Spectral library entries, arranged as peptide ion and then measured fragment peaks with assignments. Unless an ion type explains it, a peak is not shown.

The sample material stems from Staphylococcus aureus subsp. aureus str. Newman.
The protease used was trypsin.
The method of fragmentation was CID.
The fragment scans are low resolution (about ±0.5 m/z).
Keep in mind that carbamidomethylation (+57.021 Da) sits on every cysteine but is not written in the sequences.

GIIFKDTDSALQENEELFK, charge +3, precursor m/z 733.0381
518.94 21 y(8)^2
524.86 19 b(10)^2
536.38 13 y(4)
575.39 22 y(9)^2
581.45 29 b(11)^2
636.53 13 b(12)-H2O^2
665.40 19 y(5)
710.09 52 b(13)^2
712.02 78 y(12)^2
779.44 57 y(6)
780.55 20 y(6) M+1
831.45 28 b(15)^2
890.50 17 b(8) or y(7)-H2O
891.49 18 y(7)-NH3
896.18 32 b(16)^2
908.53 100 y(7)
909.57 24 y(7) M+1
952.77 51 b(17)^2
957.82 32 y(16)^2
1019.62 33 y(8)-NH3
1026.19 95 b(18)^2
1036.66 83 y(8)
1037.60 36 y(8) M+1
1048.65 70 b(10)
1049.77 23 b(10) M+1
1161.76 42 b(11)
Confidence: 99%